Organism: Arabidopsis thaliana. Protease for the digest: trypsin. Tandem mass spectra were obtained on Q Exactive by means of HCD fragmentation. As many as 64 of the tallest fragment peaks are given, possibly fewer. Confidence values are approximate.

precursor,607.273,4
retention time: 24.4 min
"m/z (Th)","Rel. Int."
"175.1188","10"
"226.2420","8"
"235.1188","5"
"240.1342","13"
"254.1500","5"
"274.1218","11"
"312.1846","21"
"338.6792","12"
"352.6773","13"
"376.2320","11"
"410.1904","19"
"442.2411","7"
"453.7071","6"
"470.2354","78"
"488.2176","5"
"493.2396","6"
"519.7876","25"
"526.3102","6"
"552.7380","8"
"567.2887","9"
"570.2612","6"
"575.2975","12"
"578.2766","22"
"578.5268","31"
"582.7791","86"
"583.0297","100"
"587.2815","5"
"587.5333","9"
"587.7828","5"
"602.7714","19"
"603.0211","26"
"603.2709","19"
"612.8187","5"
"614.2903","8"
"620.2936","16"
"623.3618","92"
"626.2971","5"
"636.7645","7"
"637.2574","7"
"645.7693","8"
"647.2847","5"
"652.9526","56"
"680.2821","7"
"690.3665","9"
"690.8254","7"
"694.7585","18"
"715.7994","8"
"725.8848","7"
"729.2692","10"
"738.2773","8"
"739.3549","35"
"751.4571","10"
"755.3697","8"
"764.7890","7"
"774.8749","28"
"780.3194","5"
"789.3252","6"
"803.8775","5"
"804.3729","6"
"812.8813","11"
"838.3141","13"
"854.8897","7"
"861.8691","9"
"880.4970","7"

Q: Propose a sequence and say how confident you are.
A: RSPEPHDSS(+79.97)EADSAEKPTHIR
Match confidence: 85%
Competing matches: RSPEPHDS(+79.97)SEADSAEKPTHIR [15%]

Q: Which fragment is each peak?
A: 175.1188 y1, 235.1188 internal-PH, 312.1846 y5^2, 352.6773 b6^2, 376.2320 y6^2, 410.1904 b7^2, 442.2411 a4, 453.7071 b8^2, 470.2354 b4, 488.2176 b9-98^2, 519.7876 y9^2, 526.3102 y4, 552.7380 b10-98^2, 567.2887 b5, 582.7791 precursor-98^4, 583.0297 precursor-98^4 iso1, 602.7714 precursor-18^4, 603.0211 precursor-17^4, 603.2709 precursor-17^4 iso1, 612.8187 y11^2, 623.3618 y5, 645.7693 b12-98^2, 652.9526 y17^3, 694.7585 b12^2, 729.2692 b13-18^2, 738.2773 b13^2, 751.4571 y6, 755.3697 y14-98^2, 764.7890 b14-18^2, 789.3252 b15-98^2, 812.8813 y15-98^2, 838.3141 b15^2, 861.8691 y15^2, 880.4970 y7

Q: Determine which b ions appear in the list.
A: b4, b5, b6, b7, b8, b12, b13 and b15.

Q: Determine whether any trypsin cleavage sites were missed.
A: 1 left uncut: after R1.

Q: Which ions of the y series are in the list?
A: y1, y4, y5, y6, y7, y9, y11, y15 and y17.